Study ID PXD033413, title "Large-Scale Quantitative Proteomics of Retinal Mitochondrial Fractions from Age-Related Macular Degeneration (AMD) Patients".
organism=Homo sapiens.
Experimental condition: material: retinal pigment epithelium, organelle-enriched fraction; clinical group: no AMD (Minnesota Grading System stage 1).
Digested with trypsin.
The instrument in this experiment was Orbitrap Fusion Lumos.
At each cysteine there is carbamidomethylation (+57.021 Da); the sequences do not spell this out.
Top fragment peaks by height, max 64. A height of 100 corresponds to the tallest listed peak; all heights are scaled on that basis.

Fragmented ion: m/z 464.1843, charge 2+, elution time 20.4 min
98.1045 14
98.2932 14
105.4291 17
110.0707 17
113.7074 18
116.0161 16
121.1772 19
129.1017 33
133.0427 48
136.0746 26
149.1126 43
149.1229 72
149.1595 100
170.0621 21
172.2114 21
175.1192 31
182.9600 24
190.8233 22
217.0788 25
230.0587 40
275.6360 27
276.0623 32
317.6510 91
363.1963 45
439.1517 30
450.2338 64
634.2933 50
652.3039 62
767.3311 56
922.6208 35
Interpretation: CDESNFR
How sure: 0.95
Explained intensity: 33% | Protein's organism: Homo sapiens | Observed mass: 926.354 Da
Ion assignments: y5-18(2+) at 317.6510, y5 at 652.3039, y6 at 767.3311, y5-18 at 634.2933, a1 at 133.0427, b2 at 276.0623, y1 at 175.1192